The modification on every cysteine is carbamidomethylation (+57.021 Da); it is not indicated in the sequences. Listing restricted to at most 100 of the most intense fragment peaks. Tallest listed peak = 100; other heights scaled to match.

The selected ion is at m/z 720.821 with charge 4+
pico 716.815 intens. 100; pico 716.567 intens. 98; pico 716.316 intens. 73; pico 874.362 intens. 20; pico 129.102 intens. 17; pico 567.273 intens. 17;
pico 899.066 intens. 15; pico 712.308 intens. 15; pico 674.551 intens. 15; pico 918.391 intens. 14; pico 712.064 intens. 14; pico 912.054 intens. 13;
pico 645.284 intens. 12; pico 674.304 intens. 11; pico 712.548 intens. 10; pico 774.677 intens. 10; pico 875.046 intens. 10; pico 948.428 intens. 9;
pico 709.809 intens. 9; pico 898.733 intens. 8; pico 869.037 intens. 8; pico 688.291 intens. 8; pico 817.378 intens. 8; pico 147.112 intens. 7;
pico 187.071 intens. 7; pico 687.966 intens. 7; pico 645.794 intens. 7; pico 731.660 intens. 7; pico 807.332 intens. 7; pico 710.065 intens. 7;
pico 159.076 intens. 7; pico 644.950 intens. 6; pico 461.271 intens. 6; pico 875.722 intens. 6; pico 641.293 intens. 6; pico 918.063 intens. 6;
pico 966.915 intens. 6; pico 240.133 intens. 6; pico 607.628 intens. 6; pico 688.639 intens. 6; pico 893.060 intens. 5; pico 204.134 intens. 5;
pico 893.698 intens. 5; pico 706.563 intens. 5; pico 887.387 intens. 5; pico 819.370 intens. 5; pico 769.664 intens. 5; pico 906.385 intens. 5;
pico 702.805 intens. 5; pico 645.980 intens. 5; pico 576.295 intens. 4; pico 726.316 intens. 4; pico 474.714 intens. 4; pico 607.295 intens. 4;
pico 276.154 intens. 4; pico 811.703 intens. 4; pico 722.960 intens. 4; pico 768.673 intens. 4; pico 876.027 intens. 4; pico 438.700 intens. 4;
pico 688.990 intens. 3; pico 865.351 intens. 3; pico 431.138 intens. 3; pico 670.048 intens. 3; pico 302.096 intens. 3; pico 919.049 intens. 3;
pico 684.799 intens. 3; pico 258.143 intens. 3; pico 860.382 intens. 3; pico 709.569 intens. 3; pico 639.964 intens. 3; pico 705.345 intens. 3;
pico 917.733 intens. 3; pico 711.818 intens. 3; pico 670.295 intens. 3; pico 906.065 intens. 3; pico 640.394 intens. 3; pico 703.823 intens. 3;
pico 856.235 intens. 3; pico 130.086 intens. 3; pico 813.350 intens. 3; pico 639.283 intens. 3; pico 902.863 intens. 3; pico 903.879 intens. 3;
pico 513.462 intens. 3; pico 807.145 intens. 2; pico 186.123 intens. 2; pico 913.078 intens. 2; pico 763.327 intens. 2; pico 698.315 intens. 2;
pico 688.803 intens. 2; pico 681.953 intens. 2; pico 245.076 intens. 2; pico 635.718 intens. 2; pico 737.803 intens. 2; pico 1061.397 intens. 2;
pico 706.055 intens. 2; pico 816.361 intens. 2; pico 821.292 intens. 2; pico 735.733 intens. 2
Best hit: GEDEKEEEDRKETGDGKENEDGKEK, high
Monoisotopic mass: 2879.2541 Da
Bonds covered: 17 of 24
Protein's organism: Homo sapiens
Precursor neutral mass: 2879.255 Da
Annotated peaks:
716.815 → p-NH3⁴⁺ M+1
716.567 → p-NH3⁴⁺
716.316 → p-H2O⁴⁺
874.362 → b15²⁺
129.102 → y1-H2O
567.273 → y10²⁺
899.066 → y23³⁺ M+1
674.551 → y23⁴⁺ M+1
912.054 → b24³⁺
645.284 → b17³⁺ M+1
674.304 → y23⁴⁺
774.677 → y20³⁺
948.428 → y8
898.733 → y23³⁺
869.037 → b23³⁺
817.378 → y21³⁺
147.112 → y1
187.071 → b2
687.966 → b18³⁺
731.660 → y19³⁺
807.332 → b21³⁺
159.076 → a2
644.950 → b17³⁺
461.271 → y4
966.915 → b17²⁺
607.628 → y16³⁺ M+1
706.563 → y24⁴⁺
819.370 → y7
576.295 → y5
474.714 → y8²⁺
607.295 → y16³⁺
276.154 → y2
865.351 → b15-H2O²⁺
431.138 → b4
302.096 → b3
258.143 → y2-H2O
860.382 → y22³⁺
705.345 → y6
703.823 → y13²⁺
130.086 → y1-NH3
902.863 → b16²⁺
186.123 → internal-GK
245.076 → internal-ED
1061.397 → b9

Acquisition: The biological material was derived from Homo sapiens. Protease used: trypsin. Fragmentation was carried out by HCD.